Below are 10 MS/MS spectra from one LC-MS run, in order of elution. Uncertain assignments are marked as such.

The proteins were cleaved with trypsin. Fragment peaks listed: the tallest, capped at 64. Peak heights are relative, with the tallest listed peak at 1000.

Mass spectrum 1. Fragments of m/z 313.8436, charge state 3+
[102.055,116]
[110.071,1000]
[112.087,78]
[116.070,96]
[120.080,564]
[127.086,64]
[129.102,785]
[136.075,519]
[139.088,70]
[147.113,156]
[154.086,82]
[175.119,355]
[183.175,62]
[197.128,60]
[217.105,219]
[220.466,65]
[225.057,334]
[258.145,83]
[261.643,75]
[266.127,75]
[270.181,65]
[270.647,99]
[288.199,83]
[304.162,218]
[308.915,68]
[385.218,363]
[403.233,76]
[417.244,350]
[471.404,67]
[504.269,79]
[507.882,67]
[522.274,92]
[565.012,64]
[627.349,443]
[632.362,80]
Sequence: RLDHLER selected as M+1 - probable
Modifications: none | Formula: C39H67N15O12 | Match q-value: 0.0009 | Precursor neutral mass: 938.509 Da (M+1 peak)
Fragment matches: 102.06: Imm-E, 110.07: Imm-H, 112.09: Imm-R-NH3, 127.09: b2-NH3²⁺, 175.12: y1, 261.64: b4²⁺, 304.16: y2, 385.22: b3, 417.24: y3, 504.27: b4-H2O, 522.27: b4

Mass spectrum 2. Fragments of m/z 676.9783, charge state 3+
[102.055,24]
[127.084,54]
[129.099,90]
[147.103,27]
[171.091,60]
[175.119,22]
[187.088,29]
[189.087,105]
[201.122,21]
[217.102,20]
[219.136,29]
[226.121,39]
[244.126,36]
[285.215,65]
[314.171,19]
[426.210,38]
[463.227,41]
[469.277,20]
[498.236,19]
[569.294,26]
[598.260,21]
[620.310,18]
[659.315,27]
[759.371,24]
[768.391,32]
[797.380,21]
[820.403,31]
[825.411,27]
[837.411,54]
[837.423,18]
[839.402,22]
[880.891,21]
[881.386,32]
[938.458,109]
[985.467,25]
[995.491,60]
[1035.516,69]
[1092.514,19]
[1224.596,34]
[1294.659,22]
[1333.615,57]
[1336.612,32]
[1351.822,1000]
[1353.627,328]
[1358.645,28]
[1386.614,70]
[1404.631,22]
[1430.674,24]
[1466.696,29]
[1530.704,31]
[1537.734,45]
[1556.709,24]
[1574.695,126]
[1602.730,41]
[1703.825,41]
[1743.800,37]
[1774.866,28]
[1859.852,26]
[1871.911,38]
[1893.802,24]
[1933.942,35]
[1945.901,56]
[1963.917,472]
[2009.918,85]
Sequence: TSAGNELPPQDSEGWFYK selected as M+3 - unlikely
Precursor neutral mass: 2027.913 Da (M+3 peak)
Fragment matches: 102.06: Imm-E, 189.09: b2, 995.49: b10, 1092.51: b11-H2O, 1353.63: y11, 1466.70: y12

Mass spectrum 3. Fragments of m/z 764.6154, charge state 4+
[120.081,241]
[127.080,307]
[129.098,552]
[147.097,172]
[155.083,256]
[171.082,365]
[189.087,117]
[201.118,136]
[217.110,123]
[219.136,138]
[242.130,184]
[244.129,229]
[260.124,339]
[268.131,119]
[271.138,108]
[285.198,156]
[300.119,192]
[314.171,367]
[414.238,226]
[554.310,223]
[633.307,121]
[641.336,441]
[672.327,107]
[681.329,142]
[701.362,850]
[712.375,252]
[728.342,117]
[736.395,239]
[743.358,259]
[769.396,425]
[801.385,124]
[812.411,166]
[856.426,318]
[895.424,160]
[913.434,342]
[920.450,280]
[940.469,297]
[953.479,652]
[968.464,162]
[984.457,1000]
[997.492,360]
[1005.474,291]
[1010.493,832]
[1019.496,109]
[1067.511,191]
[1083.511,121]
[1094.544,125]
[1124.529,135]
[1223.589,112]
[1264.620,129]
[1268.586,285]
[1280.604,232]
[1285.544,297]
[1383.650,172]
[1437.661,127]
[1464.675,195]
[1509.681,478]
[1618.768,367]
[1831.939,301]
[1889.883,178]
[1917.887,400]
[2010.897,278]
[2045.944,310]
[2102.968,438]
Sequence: GHRGFSGLQGPP[Oxidation]GPP[Oxidation]GSP[Oxidation]GEQGPSGASGPAGPR - unlikely
Precursor neutral mass: 3054.432 Da
Fragment matches: 120.08: Imm-F, 268.13: internal GPP[Oxidation], 300.12: internal P[Oxidation]GE, 554.31: y6, 641.34: y7, 672.33: b14-H2O²⁺, 681.33: b14²⁺, 712.38: y8, 769.40: y9, 801.39: b17-NH3²⁺, 812.41: b8, 856.43: y10, 940.47: b9, 953.48: y11, 997.49: b10, 1010.49: y12, 1094.54: b11, 1264.62: b13, 1383.65: b31-H2O²⁺, 1437.66: y16, 1618.77: b17, 1889.88: a20, 1917.89: b20, 2045.94: b21, 2102.97: b22

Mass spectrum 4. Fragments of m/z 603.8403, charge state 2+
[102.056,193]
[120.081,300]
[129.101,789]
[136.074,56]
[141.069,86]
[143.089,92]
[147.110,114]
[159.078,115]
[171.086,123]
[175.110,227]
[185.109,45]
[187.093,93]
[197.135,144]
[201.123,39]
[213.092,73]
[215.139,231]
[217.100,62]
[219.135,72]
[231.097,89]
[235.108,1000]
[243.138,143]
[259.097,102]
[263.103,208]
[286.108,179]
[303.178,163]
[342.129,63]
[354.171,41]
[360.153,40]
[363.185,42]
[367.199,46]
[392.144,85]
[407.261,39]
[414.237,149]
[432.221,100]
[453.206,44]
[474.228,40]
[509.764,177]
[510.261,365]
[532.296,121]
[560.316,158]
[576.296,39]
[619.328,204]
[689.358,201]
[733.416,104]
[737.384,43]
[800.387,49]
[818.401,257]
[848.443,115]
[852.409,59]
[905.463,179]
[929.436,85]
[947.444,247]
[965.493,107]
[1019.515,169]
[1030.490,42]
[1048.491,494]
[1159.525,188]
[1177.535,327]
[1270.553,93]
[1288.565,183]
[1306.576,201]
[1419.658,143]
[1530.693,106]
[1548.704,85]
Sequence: KLIDAAVEYGK - probable
Modifications: none | Formula: C55H91N13O17 | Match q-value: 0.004 | Precursor neutral mass: 1205.666 Da
Fragment matches: 102.06: Imm-E, 129.10: y1-H2O, 136.07: Imm-Y, 367.20: y3, 737.38: y7, 852.41: y8, 965.49: y9

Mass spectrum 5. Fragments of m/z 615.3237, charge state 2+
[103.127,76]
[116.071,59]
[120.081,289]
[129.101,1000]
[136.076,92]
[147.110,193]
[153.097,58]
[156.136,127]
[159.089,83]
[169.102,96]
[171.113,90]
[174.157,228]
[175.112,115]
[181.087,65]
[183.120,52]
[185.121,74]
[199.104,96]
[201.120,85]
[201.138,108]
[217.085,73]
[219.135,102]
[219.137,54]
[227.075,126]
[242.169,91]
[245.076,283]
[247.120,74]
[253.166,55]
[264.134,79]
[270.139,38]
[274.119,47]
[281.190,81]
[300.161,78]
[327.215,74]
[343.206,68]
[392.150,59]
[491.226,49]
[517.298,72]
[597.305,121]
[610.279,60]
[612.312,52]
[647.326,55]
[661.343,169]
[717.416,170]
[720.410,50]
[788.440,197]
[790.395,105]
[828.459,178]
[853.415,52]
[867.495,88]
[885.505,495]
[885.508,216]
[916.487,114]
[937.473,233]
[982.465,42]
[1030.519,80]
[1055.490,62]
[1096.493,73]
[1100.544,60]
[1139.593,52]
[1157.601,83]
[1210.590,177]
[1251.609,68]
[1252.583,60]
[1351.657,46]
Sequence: EDVPATVEQLK selected as M+1 - confident
Modifications: none | Formula: C53H89N13O20 | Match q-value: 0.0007 | Precursor neutral mass: 1228.633 Da (M+1 peak)
Fragment matches: 129.10: y1-H2O, 217.09: a2, 245.08: b2, 517.30: y4, 717.42: y6, 788.44: y7, 867.50: y8-H2O, 885.51: y8

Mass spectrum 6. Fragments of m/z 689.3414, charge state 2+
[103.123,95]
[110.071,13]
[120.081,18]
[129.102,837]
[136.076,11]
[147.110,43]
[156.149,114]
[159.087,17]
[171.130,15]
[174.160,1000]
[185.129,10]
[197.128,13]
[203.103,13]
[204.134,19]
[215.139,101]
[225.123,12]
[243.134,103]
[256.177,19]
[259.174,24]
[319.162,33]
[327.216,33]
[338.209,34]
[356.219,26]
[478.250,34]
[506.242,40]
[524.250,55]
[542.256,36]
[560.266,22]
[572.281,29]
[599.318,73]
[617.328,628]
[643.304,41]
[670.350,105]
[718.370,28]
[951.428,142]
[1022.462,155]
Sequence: ELIASIESTDN[Deamidated]GK - probable
Modifications: deamidation on N11 | Formula: C57H96N14O25 | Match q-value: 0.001 | Precursor neutral mass: 1376.668 Da
Fragment matches: 129.10: y1-H2O, 204.13: y2, 215.14: a2, 225.12: b2-H2O, 243.13: b2, 319.16: y3, 338.21: b3-H2O, 356.22: b3, 951.43: y9, 1022.46: y10

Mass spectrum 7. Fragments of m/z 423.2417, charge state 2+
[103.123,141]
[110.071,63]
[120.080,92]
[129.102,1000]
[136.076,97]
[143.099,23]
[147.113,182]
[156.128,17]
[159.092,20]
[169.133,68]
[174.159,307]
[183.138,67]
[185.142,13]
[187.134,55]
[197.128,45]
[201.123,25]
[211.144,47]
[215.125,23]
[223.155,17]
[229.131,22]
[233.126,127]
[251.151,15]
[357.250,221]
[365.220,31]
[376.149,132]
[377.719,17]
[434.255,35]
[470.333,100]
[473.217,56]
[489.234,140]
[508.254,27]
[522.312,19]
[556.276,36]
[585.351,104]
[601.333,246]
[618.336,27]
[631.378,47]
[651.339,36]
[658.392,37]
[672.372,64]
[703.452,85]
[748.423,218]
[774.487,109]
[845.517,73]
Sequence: PYDLPIK - confident
Modifications: none | Formula: C41H64N8O11 | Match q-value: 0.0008 | Precursor neutral mass: 844.469 Da
Fragment matches: 129.10: y1-H2O, 136.08: Imm-Y, 147.11: y1, 233.13: a2, 357.25: y3, 376.15: b3, 470.33: y4, 489.23: b4, 748.42: y6

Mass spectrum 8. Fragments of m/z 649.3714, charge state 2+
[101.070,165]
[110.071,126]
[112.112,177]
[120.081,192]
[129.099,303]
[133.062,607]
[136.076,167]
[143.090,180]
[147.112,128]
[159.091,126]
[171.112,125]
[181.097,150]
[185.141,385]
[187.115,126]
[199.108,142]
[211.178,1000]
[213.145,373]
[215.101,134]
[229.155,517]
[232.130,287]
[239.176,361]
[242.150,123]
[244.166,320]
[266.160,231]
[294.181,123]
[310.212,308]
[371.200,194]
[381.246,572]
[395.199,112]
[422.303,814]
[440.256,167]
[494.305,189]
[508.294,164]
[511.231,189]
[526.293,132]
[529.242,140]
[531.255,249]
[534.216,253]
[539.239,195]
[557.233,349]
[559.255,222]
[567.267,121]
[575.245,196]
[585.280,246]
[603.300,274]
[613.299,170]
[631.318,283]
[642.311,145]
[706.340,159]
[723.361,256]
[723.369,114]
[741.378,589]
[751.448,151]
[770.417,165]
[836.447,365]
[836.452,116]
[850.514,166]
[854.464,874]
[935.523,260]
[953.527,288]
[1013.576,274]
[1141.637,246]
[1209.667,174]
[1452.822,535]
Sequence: QLSPDTVLVLVN - confident
Modifications: none | Formula: C58H100N14O19 | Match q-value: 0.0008 | Precursor neutral mass: 1296.728 Da
Fragment matches: 101.07: a1, 133.06: y1, 215.10: y2-NH3, 232.13: y2, 242.15: b2, 642.31: b6, 723.37: b7-H2O, 741.38: b7, 836.45: b8-H2O, 854.46: b8, 935.52: b9-H2O, 953.53: b9

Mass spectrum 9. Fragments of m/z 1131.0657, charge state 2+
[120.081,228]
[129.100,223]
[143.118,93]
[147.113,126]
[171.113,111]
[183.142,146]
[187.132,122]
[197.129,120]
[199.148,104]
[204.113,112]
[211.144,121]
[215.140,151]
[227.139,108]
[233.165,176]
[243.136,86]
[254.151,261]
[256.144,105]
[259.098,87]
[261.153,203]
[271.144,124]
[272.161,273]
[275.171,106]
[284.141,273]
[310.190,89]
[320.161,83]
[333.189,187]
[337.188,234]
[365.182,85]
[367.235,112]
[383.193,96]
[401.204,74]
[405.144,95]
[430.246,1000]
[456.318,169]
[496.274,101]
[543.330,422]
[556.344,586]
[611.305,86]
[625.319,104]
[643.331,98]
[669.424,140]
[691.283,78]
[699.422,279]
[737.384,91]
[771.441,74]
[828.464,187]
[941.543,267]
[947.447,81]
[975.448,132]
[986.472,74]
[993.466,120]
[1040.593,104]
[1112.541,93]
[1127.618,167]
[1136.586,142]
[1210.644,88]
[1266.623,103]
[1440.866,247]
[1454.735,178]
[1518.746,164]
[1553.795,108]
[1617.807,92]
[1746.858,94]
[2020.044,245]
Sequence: GLTLEEVDEM[Oxidation]WLEGVLPWK selected as M+1 - confident
Modifications: oxidation on M10 | Formula: C104H158N22O32S | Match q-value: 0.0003 | Precursor neutral mass: 2260.117 Da (M+1 peak)
Fragment matches: 143.12: a2, 147.11: y1, 171.11: b2, 197.13: internal LT-H2O, 211.14: internal LP, 215.14: internal LT, 243.14: internal LE, 254.15: b3-H2O, 256.14: internal PW-CO, 272.16: b3, 284.14: internal PW, 333.19: y2, 367.24: b4-H2O, 430.25: y3, 496.27: b5-H2O, 543.33: y4, 625.32: b6-H2O, 643.33: b6, 699.42: y6, 828.46: y7, 941.54: y8, 986.47: b9, 1127.62: y9, 1454.74: y12-CH4SO, 1518.75: y12, 1553.80: y13-CH4SO, 1617.81: y13, 1746.86: y14

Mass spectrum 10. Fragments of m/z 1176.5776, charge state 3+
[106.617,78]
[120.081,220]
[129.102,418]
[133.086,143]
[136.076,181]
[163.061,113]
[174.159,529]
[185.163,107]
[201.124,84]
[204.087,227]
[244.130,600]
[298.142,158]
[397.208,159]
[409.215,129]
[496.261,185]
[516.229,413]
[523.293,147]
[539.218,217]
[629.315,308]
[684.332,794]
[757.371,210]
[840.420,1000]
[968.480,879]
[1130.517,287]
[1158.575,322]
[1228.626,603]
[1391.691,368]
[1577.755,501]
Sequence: DTVAELQSQLDYLTEELGEYFIQGVSTSFSR selected as M+2 - probable
Modifications: none | Formula: C156H237N37O56 | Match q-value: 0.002 | Precursor neutral mass: 3526.711 Da (M+2 peak)
Fragment matches: 120.08: Imm-F, 136.08: Imm-Y, 201.12: internal TV, 244.13: internal GVS, 298.14: b3-H2O, 409.22: y3, 516.23: b5, 629.32: b6, 684.33: y6, 757.37: b7, 840.42: y8, 968.48: y9, 1228.63: y11, 1391.69: y12, 1577.76: b14